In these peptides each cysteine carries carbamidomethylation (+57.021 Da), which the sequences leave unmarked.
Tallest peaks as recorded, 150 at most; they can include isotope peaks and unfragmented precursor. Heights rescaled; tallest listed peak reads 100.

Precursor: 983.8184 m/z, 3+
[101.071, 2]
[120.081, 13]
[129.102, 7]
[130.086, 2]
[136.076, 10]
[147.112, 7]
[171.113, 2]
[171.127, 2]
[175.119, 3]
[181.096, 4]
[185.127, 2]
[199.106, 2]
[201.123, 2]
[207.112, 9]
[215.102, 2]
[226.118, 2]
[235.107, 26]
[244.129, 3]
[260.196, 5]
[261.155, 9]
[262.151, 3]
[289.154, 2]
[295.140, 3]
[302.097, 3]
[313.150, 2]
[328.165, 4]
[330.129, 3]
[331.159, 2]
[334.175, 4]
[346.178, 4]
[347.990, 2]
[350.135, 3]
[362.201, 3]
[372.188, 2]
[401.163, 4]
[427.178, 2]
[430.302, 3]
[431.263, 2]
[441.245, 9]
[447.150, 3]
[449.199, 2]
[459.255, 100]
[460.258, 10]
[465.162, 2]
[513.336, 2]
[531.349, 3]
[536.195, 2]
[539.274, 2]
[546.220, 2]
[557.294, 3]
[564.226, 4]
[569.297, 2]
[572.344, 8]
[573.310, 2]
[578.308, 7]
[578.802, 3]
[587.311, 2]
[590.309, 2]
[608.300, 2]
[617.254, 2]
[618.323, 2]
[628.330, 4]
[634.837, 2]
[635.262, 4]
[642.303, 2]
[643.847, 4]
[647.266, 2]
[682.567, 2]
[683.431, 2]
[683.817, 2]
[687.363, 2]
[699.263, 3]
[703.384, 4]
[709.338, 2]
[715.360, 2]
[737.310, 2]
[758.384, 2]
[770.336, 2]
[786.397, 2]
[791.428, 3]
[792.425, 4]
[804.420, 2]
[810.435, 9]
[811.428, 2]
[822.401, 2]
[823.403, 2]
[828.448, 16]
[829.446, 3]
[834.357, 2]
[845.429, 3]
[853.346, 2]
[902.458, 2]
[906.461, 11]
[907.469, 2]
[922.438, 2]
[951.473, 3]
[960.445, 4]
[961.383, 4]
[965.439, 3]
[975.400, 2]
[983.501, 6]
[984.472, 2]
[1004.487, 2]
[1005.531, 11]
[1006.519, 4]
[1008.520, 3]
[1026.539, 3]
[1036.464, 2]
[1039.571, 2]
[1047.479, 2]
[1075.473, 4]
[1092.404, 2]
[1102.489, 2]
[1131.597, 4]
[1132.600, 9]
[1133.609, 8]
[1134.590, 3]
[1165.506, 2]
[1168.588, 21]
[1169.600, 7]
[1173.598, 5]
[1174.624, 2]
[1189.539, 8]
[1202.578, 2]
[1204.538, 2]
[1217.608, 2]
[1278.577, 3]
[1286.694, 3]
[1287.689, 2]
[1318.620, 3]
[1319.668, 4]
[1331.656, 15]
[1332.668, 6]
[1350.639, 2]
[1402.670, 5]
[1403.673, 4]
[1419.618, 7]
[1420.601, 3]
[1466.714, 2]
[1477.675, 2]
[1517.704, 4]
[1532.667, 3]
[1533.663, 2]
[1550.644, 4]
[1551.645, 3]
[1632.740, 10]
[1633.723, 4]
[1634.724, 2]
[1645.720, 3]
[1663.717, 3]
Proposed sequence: EADKIASIPTFLMLTENDDSADIPTNK
Confidence: 0.99
Elemental formula: C127H205N31O47S
Mass error: +0.3 ppm
Matched intensity: 45%
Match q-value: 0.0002
Observed mass: 2948.433 Da
Order not shown by the fragments: E1-I5, P9-T10, M13-L14, T15-E16, S20-A21
Ions assigned: 147.11 = y1; 261.16 = y2; 362.20 = y3; 459.26 = y4; 572.34 = y5; 687.36 = y6; 845.43 = y8; 960.45 = y9; 1075.47 = y10; 1189.54 = y11; 1419.62 = y13; 1663.72 = y15; 557.29 = b5; 628.33 = b6; 715.36 = b7; 828.45 = b8; 1026.54 = b10; 1173.60 = b11; 587.31 = b11(2+); 1286.69 = b12; 643.85 = b12(2+); 129.10 = y1-H2O; 130.09 = y1-NH3; 244.13 = y2-NH3; 441.25 = y4-H2O; 1645.72 = y15-H2O; 427.18 = b4-NH3; 539.27 = b5-H2O; 810.44 = b8-H2O; 811.43 = b8-NH3; 1008.52 = b10-H2O; 578.31 = b11-H2O(2+); 634.84 = b12-H2O(2+); 171.11 = internal PT-CO; 181.10 = internal PT-H2O; 185.13 = internal IA; 199.11 = internal PT; 201.12 = internal SI; 295.14 = internal PTN-H2O; 313.15 = internal PTN; 328.17 = internal MLT-H2O; 346.18 = internal MLT; 703.38 = internal PTFLML; 120.08 = immonium F; 460.26 = y4 13C; 829.45 = b8 13C; 1287.69 = b12 13C

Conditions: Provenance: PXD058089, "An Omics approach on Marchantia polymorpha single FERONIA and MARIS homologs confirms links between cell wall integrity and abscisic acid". Species: Marchantia polymorpha. Sample conditions: run type: fraction series; material: thallus with rhizoids; pooled conditions: Tak-1, Tak-2, Mpfer-1, Mpmri-1; extract: strong cation exchange fractionation; fraction: SCX fraction 6. The digest was prepared with trypsin. Instrument = Q Exactive Plus; fragmentation = HCD.